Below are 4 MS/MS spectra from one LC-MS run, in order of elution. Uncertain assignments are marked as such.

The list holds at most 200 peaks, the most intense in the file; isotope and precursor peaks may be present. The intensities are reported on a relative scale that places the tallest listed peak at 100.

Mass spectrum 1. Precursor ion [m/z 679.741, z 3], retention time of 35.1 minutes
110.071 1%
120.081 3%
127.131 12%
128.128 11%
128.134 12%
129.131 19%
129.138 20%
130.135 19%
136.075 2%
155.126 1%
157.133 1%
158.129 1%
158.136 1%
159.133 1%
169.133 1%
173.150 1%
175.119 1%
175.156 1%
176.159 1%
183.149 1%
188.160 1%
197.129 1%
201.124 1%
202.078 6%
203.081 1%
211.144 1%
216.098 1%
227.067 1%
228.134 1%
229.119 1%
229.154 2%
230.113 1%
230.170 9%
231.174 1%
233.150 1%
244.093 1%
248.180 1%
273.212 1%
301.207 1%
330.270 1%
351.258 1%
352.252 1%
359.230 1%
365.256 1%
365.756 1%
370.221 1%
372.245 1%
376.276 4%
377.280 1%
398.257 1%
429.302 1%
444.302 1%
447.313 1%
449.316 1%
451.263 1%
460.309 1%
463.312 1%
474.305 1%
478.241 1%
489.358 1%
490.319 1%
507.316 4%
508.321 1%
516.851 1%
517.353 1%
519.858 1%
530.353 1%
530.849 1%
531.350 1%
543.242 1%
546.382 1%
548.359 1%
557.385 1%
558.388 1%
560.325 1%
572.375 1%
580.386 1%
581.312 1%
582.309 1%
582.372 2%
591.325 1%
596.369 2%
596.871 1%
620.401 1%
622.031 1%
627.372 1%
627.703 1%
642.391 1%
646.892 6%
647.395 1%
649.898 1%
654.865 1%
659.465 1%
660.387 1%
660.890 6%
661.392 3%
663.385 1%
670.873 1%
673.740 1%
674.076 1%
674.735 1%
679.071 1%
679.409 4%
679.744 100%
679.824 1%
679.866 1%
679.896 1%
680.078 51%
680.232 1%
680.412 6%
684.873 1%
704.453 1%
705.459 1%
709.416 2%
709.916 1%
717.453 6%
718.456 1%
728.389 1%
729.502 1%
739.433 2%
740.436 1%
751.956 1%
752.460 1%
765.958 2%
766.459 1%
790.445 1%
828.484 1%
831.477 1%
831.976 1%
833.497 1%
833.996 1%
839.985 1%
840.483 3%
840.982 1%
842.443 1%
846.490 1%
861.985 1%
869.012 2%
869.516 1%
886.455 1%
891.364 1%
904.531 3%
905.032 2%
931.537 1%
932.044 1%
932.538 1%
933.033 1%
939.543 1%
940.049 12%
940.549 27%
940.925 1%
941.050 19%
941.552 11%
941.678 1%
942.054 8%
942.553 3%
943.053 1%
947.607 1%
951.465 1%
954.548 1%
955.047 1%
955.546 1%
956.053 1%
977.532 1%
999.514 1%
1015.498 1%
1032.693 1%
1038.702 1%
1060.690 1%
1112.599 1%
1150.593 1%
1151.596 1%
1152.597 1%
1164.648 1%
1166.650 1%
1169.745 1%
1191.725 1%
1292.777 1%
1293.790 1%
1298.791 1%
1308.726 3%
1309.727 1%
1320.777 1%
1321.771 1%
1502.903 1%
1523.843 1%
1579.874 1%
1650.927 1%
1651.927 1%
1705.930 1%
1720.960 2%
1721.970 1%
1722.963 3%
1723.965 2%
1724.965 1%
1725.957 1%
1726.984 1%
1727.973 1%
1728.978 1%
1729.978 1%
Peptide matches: unknown

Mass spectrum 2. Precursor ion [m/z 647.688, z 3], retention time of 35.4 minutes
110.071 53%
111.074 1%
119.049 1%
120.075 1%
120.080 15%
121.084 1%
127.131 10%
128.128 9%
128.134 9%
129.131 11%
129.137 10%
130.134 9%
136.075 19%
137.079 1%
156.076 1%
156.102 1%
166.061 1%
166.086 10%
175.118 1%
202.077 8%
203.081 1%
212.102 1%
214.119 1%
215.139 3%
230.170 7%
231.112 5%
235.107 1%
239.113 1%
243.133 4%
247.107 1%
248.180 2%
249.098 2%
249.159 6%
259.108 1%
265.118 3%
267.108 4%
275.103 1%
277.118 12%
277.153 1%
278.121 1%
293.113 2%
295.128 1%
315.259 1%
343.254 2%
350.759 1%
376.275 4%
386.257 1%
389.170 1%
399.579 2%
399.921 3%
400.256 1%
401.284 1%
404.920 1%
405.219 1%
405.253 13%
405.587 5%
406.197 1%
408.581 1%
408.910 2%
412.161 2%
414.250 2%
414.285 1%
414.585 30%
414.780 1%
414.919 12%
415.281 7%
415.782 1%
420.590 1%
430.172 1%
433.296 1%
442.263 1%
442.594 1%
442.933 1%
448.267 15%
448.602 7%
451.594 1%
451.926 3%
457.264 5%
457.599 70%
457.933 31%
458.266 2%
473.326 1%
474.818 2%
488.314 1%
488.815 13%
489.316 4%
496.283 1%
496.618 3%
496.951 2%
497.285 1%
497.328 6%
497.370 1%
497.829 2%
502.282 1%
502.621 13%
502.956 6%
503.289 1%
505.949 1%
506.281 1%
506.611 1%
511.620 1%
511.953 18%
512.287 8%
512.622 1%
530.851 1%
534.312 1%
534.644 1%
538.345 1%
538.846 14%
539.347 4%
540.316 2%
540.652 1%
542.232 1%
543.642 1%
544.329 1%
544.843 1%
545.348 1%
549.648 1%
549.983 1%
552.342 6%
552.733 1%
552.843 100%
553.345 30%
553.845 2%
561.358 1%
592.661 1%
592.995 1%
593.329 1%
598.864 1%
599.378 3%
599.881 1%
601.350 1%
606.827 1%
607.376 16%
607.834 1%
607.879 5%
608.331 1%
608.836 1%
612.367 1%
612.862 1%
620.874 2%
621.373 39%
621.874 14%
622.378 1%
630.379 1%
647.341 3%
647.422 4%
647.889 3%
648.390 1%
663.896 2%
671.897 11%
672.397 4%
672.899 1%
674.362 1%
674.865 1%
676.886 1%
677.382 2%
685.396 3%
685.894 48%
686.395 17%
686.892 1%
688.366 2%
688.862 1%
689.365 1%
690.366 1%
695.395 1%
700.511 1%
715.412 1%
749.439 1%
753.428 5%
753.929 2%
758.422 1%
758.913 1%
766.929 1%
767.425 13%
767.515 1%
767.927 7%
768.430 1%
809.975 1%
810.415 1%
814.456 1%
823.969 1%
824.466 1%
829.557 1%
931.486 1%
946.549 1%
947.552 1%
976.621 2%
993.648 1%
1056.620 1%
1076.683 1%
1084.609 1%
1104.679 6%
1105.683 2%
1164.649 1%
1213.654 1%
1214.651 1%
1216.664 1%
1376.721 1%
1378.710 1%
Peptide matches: {"[TMT6plex]-IK[TMT6plex]EFQHEYIEF": "very strong"}
Order not fixed by the main ion series: none
Labelled peaks:
mz,ion
552.843,b5^2+
110.071,Imm-H
685.894,b7^2+
621.373,b6^2+
553.345,b5^2+ M+1
136.075,Imm-Y
686.395,b7^2+ M+1
120.080,Imm-F
621.874,b6^2+ M+1
767.425,b8^2+
488.815,b4^2+
277.118,y2-H2O
129.131,reporter ion
129.137,reporter ion
166.086,y1
127.131,reporter ion
128.134,reporter ion
130.134,reporter ion
128.128,reporter ion
230.170,whole tag
415.281,b3^2+
767.927,b8^2+ M+1
1104.679,b5
249.159,internal YI-CO
267.108,internal HE
243.133,internal IE
489.316,b4^2+ M+1
215.139,internal IE-CO
265.118,internal EY-CO
1105.683,b5 M+1
293.113,internal EY
412.161,internal HEY-H2O
976.621,b4
249.098,internal HE-H2O
343.254,b1
677.382,b7-NH3^2+
553.845,b5^2+ M+2
111.074,Imm-H M+1
315.259,a1
295.128,y2
686.892,b7^2+ M+2
829.557,b3
277.153,internal YI
239.113,internal HE-CO
612.862,b6-NH3^2+
137.079,Imm-Y M+1
1076.683,a5
823.969,b9^2+
278.121,y2-H2O M+1
415.782,b3^2+ M+1
350.759,b2^2+
406.197,internal EYI
430.172,internal HEY
768.430,b8^2+ M+2
612.367,b6-H2O^2+
676.886,b7-H2O^2+
758.913,b8-NH3^2+
622.378,b6^2+ M+2
700.511,b2
542.232,internal EFQH
121.084,Imm-F M+1
544.329,b5-NH3^2+
758.422,b8-H2O^2+
824.466,b9^2+ M+1
275.103,internal EY-H2O

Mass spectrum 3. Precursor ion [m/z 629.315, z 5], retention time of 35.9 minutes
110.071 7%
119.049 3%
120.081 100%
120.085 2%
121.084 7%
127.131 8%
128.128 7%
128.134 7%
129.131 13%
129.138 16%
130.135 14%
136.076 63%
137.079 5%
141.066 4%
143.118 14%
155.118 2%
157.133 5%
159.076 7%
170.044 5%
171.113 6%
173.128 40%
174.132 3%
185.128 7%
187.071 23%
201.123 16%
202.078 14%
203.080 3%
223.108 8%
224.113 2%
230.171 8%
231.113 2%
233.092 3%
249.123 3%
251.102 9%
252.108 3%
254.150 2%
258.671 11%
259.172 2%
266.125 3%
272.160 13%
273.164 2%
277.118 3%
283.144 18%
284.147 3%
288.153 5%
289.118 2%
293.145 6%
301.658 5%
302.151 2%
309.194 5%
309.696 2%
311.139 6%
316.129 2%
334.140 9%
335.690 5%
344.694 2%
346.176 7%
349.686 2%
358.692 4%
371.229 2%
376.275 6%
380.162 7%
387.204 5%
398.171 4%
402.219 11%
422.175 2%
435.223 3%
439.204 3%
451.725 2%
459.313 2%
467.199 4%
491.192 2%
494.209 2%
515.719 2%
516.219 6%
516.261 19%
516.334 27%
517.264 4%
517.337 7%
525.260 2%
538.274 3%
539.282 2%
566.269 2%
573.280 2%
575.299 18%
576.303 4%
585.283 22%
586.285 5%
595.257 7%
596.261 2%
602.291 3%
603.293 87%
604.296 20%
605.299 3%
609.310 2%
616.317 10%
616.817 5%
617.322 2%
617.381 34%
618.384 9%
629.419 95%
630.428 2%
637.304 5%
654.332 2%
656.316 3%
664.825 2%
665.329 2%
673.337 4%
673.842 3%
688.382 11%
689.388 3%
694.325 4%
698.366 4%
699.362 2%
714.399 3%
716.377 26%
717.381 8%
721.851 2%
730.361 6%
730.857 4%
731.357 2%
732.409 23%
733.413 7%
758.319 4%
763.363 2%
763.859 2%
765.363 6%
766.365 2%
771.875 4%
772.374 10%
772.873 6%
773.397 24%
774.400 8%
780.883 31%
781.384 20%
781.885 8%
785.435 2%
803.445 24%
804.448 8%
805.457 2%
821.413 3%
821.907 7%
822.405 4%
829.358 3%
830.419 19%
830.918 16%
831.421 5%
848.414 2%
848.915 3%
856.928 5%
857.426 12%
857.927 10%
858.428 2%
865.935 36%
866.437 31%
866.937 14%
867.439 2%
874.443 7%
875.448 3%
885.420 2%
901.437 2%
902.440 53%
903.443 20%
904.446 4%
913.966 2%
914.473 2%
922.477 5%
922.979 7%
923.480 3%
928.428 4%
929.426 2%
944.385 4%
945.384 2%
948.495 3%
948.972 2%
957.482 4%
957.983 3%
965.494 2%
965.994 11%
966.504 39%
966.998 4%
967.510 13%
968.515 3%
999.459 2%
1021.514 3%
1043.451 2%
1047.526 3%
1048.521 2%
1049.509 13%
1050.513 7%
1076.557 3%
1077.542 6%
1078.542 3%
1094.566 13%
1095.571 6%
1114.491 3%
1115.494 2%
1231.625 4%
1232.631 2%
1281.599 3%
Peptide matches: {"[TMT6plex]-GDNSIGEFYSIAVTNNHQYADTGT[Dehydrated]K[TMT6plex]": "strong"}
Order not fixed by the main ion series: G1-D2
Labelled peaks:
mz,ion
120.081,Imm-F
603.293,b4
136.076,Imm-Y
902.440,b7
173.128,internal SI-CO
966.504,y7
865.935,y14^2+
617.381,y4
866.437,y14^2+ M+1
780.883,y12^2+
516.334,y3
716.377,b5
803.445,y6
773.397,b6
187.071,internal GE
732.409,y5
585.283,b4-H2O
781.384,y12^2+ M+1
903.443,b7 M+1
604.296,b4 M+1
516.261,b3
830.419,y13^2+
283.144,internal FY-CO
575.299,a4
830.918,y13^2+ M+1
129.138,reporter ion
201.123,internal SI
130.135,reporter ion
866.937,y14^2+ M+2
143.118,internal IG-CO
1094.566,y8
967.510,y7 M+1
1049.509,b8
272.160,internal SIA
129.131,reporter ion
857.426,y14-NH3^2+
688.382,a5
258.671,y3^2+
965.994,y16^2+
402.219,b2
772.374,y12-NH3^2+
616.317,y9^2+
857.927,y14-NH3^2+ M+1
334.140,internal GEF
618.384,y4 M+1
251.102,internal YS
781.885,y12^2+ M+2
127.131,reporter ion
223.108,internal YS-CO
804.448,y6 M+1
774.400,b6 M+1
717.381,b5 M+1
230.171,whole tag
733.413,y5 M+1
110.071,Imm-H
380.162,internal FYS-H2O
121.084,Imm-F M+1
922.979,y15^2+ M+1
821.907,y13-NH3^2+
517.337,y3 M+1
1050.513,b8 M+1
128.134,reporter ion
159.076,internal TG
128.128,reporter ion
874.443,a7
185.128,internal IA
171.113,internal IG
1095.571,y8 M+1
311.139,internal FY
730.361,y11^2+
376.275,y1
772.873,y12-NH3^2+ M+1
1077.542,y8-NH3
922.477,y15^2+
831.421,y13^2+ M+2
137.079,Imm-Y M+1
616.817,y9^2+ M+1
856.928,y14-H2O^2+
309.194,y4^2+
157.133,internal IA-CO
586.285,b4-H2O M+1
957.482,y16-NH3^2+
771.875,y12-H2O^2+
673.337,y10^2+
467.199,internal TNNH
398.171,internal FYS
904.446,b7 M+2
822.405,y13-NH3^2+ M+1
1231.625,y9
730.857,y11^2+ M+1
576.303,a4 M+1
517.264,b3 M+1
141.066,internal GT[Dehydrated]
698.366,b5-H2O
923.480,y15^2+ M+2
948.495,y7-H2O
605.299,b4 M+2
277.118,internal EF
252.108,internal NH
266.125,internal HQ
249.123,internal EF-CO
1281.599,b10-H2O
174.132,internal SI-CO M+1
957.983,y16-NH3^2+ M+1
1076.557,y8-H2O
875.448,a7 M+1
233.092,internal YS-H2O
284.147,internal FY-CO M+1
435.223,internal YSIA
1021.514,a8
673.842,y10^2+ M+1
1078.542,y8-NH3 M+1
1047.526,y17^2+
714.399,y5-H2O
689.388,a5 M+1
821.413,y13-H2O^2+
968.515,y7 M+2
858.428,y14-NH3^2+ M+2
785.435,y6-H2O
259.172,y3^2+ M+1
731.357,y11^2+ M+2
721.851,y11-NH3^2+
664.825,y10-NH3^2+
459.313,y2
1232.631,y9 M+1
309.696,y4^2+ M+1
913.966,y15-NH3^2+
224.113,internal NH-CO
867.439,y14^2+ M+3
494.209,internal NNHQ
805.457,y6 M+2
914.473,y15-NH3^2+ M+1
617.322,y9^2+ M+2
885.420,b7-NH3
273.164,internal SIA M+1
316.129,internal GEF-H2O
254.150,internal SIA-H2O
665.329,y10-NH3^2+ M+1
371.229,internal SIAV

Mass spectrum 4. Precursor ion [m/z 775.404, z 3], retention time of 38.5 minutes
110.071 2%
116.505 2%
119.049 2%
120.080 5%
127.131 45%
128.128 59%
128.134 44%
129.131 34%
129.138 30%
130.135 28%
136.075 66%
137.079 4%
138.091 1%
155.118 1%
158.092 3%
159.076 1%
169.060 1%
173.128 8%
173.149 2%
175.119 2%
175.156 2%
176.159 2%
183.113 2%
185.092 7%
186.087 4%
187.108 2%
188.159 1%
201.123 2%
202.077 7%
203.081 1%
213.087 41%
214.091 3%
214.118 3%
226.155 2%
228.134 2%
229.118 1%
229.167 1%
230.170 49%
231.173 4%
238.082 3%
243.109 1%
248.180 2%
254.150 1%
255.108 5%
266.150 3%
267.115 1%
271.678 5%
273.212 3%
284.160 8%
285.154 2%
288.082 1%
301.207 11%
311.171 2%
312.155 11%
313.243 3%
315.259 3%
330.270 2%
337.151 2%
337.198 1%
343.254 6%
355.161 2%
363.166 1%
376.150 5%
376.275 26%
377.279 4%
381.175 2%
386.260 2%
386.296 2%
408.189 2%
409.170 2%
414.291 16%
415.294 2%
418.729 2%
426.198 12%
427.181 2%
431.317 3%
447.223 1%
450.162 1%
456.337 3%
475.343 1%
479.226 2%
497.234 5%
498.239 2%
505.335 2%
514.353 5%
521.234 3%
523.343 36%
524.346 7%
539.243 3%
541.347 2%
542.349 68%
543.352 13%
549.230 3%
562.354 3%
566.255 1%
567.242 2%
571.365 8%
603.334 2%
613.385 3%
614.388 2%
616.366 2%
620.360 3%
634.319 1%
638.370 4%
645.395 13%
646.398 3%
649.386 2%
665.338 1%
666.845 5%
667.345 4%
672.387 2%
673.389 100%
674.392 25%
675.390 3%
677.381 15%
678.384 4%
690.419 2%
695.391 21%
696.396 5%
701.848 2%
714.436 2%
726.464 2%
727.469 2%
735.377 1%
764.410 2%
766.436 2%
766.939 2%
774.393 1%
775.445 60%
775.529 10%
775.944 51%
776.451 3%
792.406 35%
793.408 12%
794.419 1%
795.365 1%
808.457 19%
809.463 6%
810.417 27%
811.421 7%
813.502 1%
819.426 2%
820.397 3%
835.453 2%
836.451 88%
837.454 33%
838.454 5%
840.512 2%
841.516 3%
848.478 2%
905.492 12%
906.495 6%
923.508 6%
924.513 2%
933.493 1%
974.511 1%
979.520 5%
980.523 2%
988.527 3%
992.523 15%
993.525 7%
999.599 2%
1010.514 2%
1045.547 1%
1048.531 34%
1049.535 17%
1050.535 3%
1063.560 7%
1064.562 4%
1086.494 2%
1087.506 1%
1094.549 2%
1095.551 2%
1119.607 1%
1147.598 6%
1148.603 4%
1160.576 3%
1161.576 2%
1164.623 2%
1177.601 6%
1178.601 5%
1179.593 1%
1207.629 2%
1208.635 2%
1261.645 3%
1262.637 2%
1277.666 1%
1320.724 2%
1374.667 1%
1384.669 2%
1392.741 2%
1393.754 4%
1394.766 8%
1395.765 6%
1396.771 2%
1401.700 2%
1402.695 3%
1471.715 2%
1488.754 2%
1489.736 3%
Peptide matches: {"[TMT6plex]-ALQMYPDVNAS[Dehydrated]IDGDFK[TMT6plex]": "moderate", "[TMT6plex]-ALQMYPDVNASID[Dehydrated]GDFK[TMT6plex]": "very weak"}
Same sequence; the site is what is uncertain.
Labelled peaks (best match):
mz,ion
673.389,b4
836.451,b5
542.349,b3
136.075,Imm-Y
128.128,reporter ion
230.170,whole tag
127.131,reporter ion
128.134,reporter ion
213.087,internal PD
523.343,y2
792.406,y5-H2O
1048.531,b7
129.131,reporter ion
837.454,b5 M+1
129.138,reporter ion
130.135,reporter ion
810.417,y5
376.275,y1
674.392,b4 M+1
695.391,y4
808.457,a5
1049.535,b7 M+1
414.291,b2
992.523,y7
677.381,y4-H2O
543.352,b3 M+1
645.395,a4
426.198,internal PDVN
905.492,y6-H2O
793.408,y5-H2O M+1
301.207,b1
312.155,internal PDV
811.421,y5 M+1
993.525,y7 M+1
1063.560,y8
524.346,y2 M+1
185.092,internal PD-CO
1147.598,b8
1177.601,y9
906.495,y6-H2O M+1
809.463,a5 M+1
923.508,y6
838.454,b5 M+2
696.396,y4 M+1
255.108,internal NAS[Dehydrated]
497.234,internal PDVNA
1178.601,y9 M+1
120.080,Imm-F
514.353,a3
376.150,internal YPD
638.370,y3
1064.562,y8 M+1
137.079,Imm-Y M+1
1148.603,b8 M+1
678.384,y4-H2O M+1
377.279,y1 M+1
231.173,whole tag M+1
186.087,internal NA
273.212,a1
1050.535,b7 M+2
675.390,b4 M+2
214.091,internal PD M+1
620.360,y3-H2O
158.092,internal NA-CO
1402.695,b11 M+1
1160.576,y9-NH3
646.398,a4 M+1
214.118,internal VN
1261.645,b9
201.123,internal ID-CO
386.296,a2
505.335,y2-H2O
285.154,internal VNA
1161.576,y9-NH3 M+1
1384.669,b11-NH3
415.294,b2 M+1
924.513,y6 M+1
355.161,internal S[Dehydrated]IDG
1401.700,b11
819.426,b5-NH3
1471.715,y12-NH3
183.113,internal S[Dehydrated]I
1488.754,y12
498.239,internal PDVNA M+1
974.511,y7-H2O
155.118,internal S[Dehydrated]I-CO
1374.667,y11-NH3
794.419,y5-H2O M+2
1119.607,a8
229.118,internal ID
288.082,internal DGD
1045.547,y8-H2O
566.255,internal PDVNAS[Dehydrated]
254.150,internal AS[Dehydrated]I

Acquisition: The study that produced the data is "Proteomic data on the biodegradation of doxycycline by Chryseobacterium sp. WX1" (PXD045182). The sample under study is from Chryseobacterium sp. P567. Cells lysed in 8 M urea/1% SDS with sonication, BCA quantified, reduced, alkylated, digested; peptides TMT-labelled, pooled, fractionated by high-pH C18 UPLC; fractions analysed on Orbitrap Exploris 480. Sample details: strain: WX1; material: cells; time: 24 h; medium: doxycycline degradation medium. The proteins were cleaved with trypsin. Instrument: Orbitrap Exploris 480; fragmentation: HCD.